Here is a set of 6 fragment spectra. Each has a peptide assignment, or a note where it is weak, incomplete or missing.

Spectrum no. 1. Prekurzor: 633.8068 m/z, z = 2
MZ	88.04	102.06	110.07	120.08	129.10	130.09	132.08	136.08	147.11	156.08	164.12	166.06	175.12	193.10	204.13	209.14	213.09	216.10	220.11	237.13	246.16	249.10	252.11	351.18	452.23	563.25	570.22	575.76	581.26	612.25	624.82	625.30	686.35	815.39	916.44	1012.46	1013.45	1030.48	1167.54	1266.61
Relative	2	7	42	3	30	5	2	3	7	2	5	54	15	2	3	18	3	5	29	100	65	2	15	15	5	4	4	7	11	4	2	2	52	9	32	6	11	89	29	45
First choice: VHNTEPVEN[Deamidated]AR (0.99)
PTMs: deamidation on N9; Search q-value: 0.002; From protein: Nucleobindin-2 (Nucb2, P81117); Protein positions: 34-44; Precursor neutral mass: 1265.599 Da
Peaks accounted for: 102.06 [imm. E] | 110.07 [imm. H] | 175.12 [y1] | 209.14 [a2] | 216.10 [NT internal] | 237.13 [b2] | 246.16 [y2] | 252.11 [HN internal] | 351.18 [b3] | 452.23 [b4] | 563.25 [b5-H2O] | 575.76 [y10-NH3++] | 581.26 [b5] | 686.35 [y6] | 815.39 [y7] | 916.44 [y8] | 1012.46 [y9-H2O] | 1013.45 [y9-NH3] | 1030.48 [y9] | 1167.54 [y10] | 1266.61 [precursor]

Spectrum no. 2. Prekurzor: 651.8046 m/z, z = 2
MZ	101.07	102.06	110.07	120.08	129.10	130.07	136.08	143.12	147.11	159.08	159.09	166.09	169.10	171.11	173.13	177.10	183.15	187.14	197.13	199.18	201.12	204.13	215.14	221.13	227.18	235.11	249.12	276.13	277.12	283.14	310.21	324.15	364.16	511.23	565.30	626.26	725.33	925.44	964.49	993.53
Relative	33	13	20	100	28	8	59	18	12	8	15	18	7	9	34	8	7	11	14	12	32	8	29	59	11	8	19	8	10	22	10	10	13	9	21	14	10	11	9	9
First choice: no peptide assigned
Precursor neutral mass: 1301.595 Da

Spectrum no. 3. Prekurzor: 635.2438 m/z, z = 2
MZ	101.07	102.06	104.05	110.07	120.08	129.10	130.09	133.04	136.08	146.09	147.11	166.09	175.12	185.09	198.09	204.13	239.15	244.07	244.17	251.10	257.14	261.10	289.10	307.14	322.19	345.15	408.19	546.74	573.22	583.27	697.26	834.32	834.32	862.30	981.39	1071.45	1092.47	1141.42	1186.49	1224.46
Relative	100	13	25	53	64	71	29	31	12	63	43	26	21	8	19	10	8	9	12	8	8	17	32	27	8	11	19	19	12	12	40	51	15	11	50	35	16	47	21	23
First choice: [Carbamidomethyl]-AC[Carbamidomethyl]FHC[Carbamidomethyl]ETC[Carbamidomethyl]K (0.85); something else (0.15)
PTMs: carbamidomethylation on the N-terminus, carbamidomethylation on C2, carbamidomethylation on C5 and carbamidomethylation on C8; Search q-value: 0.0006; From protein: LIM and SH3 domain protein 1 (Lasp1, Q61792); Protein positions: 28-36; Precursor neutral mass: 1268.473 Da
Peaks accounted for: 101.07 [a1] | 102.06 [imm. E] | 110.07 [imm. H] | 120.08 [imm. F] | 129.10 [y1-H2O] | 130.09 [y1-NH3] | 133.04 [imm. C(cam)] | 147.11 [y1] | 261.10 [a2] | 289.10 [b2] | 307.14 [y2] | 408.19 [y3] | 573.22 [b4] | 697.26 [y5] | 834.32 [y6] | 862.30 [b6] | 981.39 [y7] | 1141.42 [y8]

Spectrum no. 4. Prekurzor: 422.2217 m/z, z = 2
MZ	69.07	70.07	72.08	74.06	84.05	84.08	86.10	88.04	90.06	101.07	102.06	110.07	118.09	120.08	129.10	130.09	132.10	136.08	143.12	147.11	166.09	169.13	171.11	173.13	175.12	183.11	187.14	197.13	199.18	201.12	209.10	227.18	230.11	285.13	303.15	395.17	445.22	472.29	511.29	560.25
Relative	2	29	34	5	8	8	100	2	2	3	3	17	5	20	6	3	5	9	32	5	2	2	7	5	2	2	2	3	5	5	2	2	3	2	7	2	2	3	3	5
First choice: GLLDAAHF (0.75); something else (0.25)
Precursor neutral mass: 842.429 Da
Peaks accounted for: 86.10 [imm. L/I] | 88.04 [imm. D] | 110.07 [imm. H] | 120.08 [imm. F] | 143.12 [a2] | 166.09 [y1] | 171.11 [b2] | 199.18 [LL-CO internal] | 209.10 [AH internal] | 227.18 [LL internal] | 285.13 [y2-H2O] | 303.15 [y2] | 395.17 [DAAH internal] | 445.22 [y4] | 560.25 [y5]

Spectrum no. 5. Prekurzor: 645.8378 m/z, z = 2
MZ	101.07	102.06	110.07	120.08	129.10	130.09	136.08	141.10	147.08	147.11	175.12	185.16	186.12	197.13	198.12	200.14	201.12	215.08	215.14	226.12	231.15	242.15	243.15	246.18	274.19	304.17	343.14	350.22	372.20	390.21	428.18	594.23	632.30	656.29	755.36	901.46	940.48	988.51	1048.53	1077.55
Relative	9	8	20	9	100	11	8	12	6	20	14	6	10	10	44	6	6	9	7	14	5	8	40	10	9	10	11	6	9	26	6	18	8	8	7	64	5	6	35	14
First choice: [Carbamidomethyl]-GKFPNSEVEVK (0.30); GK[Carbamidomethyl]FPNSEVEVK (0.10); something else (0.60)
Precursor neutral mass: 1289.661 Da
Peaks accounted for, assuming the first: 102.06 [imm. E] | 120.08 [imm. F] | 129.10 [y1-H2O] | 130.09 [y1-NH3] | 147.11 [y1] | 226.12 [b2-NH3] | 243.15 [b2] | 246.18 [y2] | 372.20 [b3-H2O] | 390.21 [b3] | 428.18 [PNSE internal] | 656.29 [PNSEVE internal] | 901.46 [y8] | 1048.53 [y9]

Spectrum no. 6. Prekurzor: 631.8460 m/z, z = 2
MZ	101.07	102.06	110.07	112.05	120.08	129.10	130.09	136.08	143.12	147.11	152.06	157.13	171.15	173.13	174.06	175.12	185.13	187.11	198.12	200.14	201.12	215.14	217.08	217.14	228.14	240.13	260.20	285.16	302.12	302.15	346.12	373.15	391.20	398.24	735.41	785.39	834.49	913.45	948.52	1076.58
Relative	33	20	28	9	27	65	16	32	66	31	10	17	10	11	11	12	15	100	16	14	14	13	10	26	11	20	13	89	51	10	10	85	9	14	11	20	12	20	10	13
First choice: VGIQHSLVNQPA (0.75); something else (0.25)
Precursor neutral mass: 1261.677 Da
Peaks accounted for: 101.07 [imm. Q] | 110.07 [imm. H] | 129.10 [a2] | 187.11 [y2] | 398.24 [b4] | 735.41 [b7] | 834.49 [b8] | 948.52 [b9] | 1076.58 [b10]

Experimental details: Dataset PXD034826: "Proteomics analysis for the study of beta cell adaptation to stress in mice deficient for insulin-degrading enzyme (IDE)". Taxon: Mus musculus. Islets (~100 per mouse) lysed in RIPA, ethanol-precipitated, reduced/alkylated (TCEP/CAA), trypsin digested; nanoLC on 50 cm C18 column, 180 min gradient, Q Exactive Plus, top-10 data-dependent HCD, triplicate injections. Cleaved with trypsin. Fragment m/z values are singly charged equivalents where a charge could be assigned, and as recorded otherwise.